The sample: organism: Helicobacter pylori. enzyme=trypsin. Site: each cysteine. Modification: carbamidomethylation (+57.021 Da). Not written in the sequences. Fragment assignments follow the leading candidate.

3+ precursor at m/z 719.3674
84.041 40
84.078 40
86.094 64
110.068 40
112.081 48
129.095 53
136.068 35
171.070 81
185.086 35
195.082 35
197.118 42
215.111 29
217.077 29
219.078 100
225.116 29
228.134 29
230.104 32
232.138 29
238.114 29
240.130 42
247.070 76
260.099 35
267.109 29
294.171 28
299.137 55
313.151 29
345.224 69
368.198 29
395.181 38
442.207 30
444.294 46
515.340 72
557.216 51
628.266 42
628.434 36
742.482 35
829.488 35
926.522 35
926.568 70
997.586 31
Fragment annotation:
y2	232.14
y3	345.22
y4	444.29
y5	515.34
y6	628.43
y7	742.48
y8	829.49
y9	926.52
y10	997.59
b2	247.07
y2-NH3	215.11
a2	219.08
int PSN	299.14
int PSQ	313.15
int PSQED	557.22
int PSQEDA	628.27
imm. K-NH3	84.08
imm. L/I	86.09
Best hit: DMVEKPSQEDAPSNLAVIGR 99%
Molecular formula: C90H150N26O33S; Observed mass: 2155.080 Da